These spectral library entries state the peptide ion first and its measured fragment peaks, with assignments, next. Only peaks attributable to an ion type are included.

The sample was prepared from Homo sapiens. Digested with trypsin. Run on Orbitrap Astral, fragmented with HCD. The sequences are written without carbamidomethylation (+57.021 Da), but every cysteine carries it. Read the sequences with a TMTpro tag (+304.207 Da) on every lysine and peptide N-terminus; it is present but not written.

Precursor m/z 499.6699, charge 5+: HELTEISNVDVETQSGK
286.1617,35 [b2^2+]
305.2151,15 [whole tag]
342.7012,16 [b3^2+]
353.2112,14 [y4-H2O^2+]
442.2703,16 [b1]
451.3209,54 [y1]
457.7484,100 [b5^2+]
468.2583,14 [y6-H2O^2+]
508.3406,35 [y2]
514.2965,14 [b6^2+]
548.7988,33 [b7-H2O^2+]
571.3129,14 [b2]
577.3624,24 [y3-H2O]
595.3690,41 [y3]
605.8207,16 [b8-H2O^2+]
606.3204,19 [b8-NH3^2+]
706.4091,12 [y4-NH3]
721.8713,19 [b10^2+]
824.4786,12 [y5]
914.4844,22 [b5]
Est. probability: 99%

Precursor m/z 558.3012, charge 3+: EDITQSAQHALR
110.0707,15 [imm. H]
159.0762,4 [SA internal]
175.1181,15 [y1]
209.1030,5 [HA internal]
212.1018,2 [TQ-H2O internal]
230.1135,5 [TQ internal]
248.6519,9 [y4^2+]
287.1351,3 [QSA internal]
288.2026,5 [y2]
305.2132,3 [whole tag]
348.2050,3 [y6^2+]
359.2379,16 [y3]
382.7118,6 [y7-H2O^2+]
391.7164,5 [y7^2+]
424.1926,2 [SAQH internal]
434.2562,9 [b1]
446.7406,3 [y8-H2O^2+]
496.2972,25 [y4]
549.2837,100 [b2]
607.3352,4 [y5-NH3]
624.3542,16 [y5]
634.3744,4 [a3]
662.3687,45 [b3]
678.3643,3 [y6-NH3]
695.3960,17 [y6]
745.4084,11 [b4-H2O]
763.4158,13 [b4]
765.3972,7 [y7-NH3]
782.4238,31 [y7]
893.4540,6 [y8-NH3]
910.4847,13 [y8]
950.5081,3 [a6]
960.4939,3 [b6-H2O]
978.4973,2 [b6]
1011.5340,6 [y9]
Est. probability: 99%

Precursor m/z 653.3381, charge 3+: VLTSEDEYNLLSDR
136.0756,100 [imm. Y]
175.1181,54 [y1]
199.0711,26 [SE-H2O internal]
217.0806,39 [SE internal]
377.1781,65 [y3]
404.2820,77 [b1]
490.2616,52 [y4]
517.3657,66 [b2]
603.3461,67 [y5]
618.4108,45 [b3]
717.3852,82 [y6]
834.4830,23 [b5]
880.4517,44 [y7]
949.5150,34 [b6]
1060.5466,15 [b7-H2O]
1078.5500,18 [b7]
1124.5184,24 [y9]
Est. probability: 99%